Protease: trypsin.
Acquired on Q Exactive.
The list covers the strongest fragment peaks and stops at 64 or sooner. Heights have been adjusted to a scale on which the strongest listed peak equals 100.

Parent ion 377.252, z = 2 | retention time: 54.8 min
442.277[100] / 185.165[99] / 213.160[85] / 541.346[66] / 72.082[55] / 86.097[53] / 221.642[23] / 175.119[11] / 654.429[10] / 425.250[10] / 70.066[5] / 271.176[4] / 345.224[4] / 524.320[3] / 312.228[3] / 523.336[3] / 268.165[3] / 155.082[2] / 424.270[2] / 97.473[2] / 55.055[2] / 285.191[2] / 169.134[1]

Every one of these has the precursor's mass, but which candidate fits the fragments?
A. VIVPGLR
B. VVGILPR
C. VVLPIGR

A (VIVPGLR). Compare the matched b and y ions: 9 for A, 2 for B and 6 for C.

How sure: 99%
Peak assignments:
ion	m/z
y4	442.28
a2	185.17
b2	213.16
y5	541.35
imm V	72.08
imm L/I	86.10
y4++	221.64
y1	175.12
y6	654.43
y4-NH3	425.25
imm P	70.07
y5++	271.18
y3	345.22
y5-NH3	524.32
b3	312.23
internal-PGL	268.17
internal-PG	155.08
y4-H2O	424.27